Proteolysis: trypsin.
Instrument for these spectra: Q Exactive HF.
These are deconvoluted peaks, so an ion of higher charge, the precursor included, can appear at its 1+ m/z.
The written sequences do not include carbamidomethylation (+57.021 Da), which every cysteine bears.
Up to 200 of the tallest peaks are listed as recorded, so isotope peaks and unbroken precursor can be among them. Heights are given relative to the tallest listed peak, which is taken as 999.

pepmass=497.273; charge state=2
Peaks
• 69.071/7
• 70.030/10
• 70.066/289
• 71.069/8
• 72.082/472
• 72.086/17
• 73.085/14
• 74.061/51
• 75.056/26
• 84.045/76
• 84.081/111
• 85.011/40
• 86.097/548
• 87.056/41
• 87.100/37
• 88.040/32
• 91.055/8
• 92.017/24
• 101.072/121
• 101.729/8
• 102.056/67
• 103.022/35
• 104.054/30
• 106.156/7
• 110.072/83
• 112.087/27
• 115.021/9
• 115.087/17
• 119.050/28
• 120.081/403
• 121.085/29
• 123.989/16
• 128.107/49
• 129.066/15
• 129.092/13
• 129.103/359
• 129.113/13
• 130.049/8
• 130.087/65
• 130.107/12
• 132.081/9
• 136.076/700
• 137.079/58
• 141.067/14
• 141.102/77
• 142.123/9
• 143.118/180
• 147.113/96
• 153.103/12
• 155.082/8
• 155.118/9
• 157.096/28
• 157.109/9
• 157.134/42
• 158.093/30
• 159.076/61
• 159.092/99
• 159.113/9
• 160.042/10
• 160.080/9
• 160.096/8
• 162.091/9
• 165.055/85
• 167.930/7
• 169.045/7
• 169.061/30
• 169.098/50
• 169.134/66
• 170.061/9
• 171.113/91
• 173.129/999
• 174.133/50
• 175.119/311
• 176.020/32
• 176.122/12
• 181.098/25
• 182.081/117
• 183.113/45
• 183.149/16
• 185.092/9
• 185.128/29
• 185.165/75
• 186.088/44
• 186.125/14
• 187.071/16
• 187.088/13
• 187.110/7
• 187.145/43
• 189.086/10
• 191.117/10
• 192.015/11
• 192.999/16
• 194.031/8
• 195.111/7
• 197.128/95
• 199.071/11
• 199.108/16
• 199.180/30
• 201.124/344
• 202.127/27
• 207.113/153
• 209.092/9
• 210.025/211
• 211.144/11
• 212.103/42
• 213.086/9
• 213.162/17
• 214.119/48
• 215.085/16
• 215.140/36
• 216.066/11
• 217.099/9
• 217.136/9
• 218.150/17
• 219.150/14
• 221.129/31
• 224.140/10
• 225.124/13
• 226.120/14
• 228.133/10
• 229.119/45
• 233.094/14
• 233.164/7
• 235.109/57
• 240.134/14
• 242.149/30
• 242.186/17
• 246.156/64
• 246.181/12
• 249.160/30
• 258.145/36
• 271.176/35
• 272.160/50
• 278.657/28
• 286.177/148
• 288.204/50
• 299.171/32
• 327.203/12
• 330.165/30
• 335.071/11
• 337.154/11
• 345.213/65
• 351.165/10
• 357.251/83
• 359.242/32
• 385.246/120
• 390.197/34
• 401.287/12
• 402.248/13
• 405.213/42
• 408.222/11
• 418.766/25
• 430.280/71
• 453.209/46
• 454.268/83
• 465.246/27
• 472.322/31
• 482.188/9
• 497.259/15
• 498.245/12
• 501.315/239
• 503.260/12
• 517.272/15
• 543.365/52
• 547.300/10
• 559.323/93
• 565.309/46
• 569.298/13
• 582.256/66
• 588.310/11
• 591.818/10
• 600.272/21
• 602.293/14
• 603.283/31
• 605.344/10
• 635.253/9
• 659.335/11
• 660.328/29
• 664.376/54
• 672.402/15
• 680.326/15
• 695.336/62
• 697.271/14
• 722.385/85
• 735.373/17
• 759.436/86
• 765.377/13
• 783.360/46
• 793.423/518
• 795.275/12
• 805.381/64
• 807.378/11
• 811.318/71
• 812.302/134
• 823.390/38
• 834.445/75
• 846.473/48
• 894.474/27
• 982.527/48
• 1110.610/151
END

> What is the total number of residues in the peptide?
A total of 9 residues.

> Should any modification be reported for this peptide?
The answer is no.

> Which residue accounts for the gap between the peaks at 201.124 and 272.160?
The spacing comes out at 71.036. That corresponds to alanine (A), residue mass 71.037.

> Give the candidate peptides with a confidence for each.
SIAYEAIAR
Confidence: 0.99
Alternative assignments: none in contention

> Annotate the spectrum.
175.119	y1
246.156	y2
359.242	y3
430.280	y4
559.323	y5
722.385	y6
793.423	y7
201.124	b2
272.160	b3
157.109	y1-H2O
158.093	y1-NH3
183.113	b2-H2O
173.129	a2
84.045	imm(E-H2O)
86.097	imm(L/I)
102.056	imm(E)
112.087	imm(R-NH3)
129.113	imm(R)
136.076	imm(Y)
87.100	imm(L/I) iso1
137.079	imm(Y) iso1
174.133	a2 iso1
176.122	y1 iso1
202.127	b2 iso1

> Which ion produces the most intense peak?
At m/z 173.129: a2, corresponding to the first 2 residues (SI), charge 1+, minus CO.